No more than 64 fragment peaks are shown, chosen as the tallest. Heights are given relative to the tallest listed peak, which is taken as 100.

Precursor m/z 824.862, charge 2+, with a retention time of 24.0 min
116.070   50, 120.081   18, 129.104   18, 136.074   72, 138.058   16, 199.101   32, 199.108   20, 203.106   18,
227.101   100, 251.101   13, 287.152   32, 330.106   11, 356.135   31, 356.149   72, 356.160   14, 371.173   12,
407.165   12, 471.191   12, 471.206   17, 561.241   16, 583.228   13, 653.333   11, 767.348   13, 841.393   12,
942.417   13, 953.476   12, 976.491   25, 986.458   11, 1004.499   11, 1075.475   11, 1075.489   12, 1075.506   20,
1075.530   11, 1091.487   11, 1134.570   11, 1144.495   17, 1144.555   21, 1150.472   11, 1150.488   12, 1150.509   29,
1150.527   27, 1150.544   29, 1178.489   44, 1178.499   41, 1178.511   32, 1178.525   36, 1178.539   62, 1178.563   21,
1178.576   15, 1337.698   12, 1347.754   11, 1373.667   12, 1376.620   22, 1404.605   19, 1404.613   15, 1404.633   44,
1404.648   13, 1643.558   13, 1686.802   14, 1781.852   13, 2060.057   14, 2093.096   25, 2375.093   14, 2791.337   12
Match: FRWYTSYACPEEP
Chance of being right: 0.99
Also possible: nothing close
PTMs: none; Chemical formula: C77H101N17O22S; Intensity explained: 38%; Bonds covered: 7 of 12; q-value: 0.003; Protein: Cation-independent mannose-6-phosphate receptor (IGF2R, P11717); Location: 752-764; Protein's organism: Homo sapiens; Observed mass: 1647.709 Da; Stretches of unproven order: F1-Y4, T5-S6, P10-E11
Identified fragments:
116.070 → y1+ +P
471.206 → y4+ +PEE
653.333 → b4+
841.393 → b6+ +TS
1004.499 → b7+ +Y
1075.506 → b8+ +A
1178.511 → b9+ +C
1404.605 → b11+ +PE
767.348 → b12++ +E
227.101 → y2-H2O+
356.149 → y3-H2O+
287.152 → b2-NH3+
986.458 → b7-H2O+
1150.509 → a9+
1376.620 → a11+
120.081 → F immonium
136.074 → Y immonium

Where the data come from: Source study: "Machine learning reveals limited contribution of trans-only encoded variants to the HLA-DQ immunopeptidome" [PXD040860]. Sample source (organism): Homo sapiens. Conditions of this sample: run type: fraction series; strain: IHW09004; material: HLA-homozygous B lymphoblastoid cells; medium: RPMI with 15% fetal bovine serum and sodium pyruvate; extract: HLA-DQ-bound peptides (SPVL3 antibody affinity eluate); fraction: RP-HPLC fraction 23. These are peptides measured without any protease digest. MS instrument: TripleTOF 5600.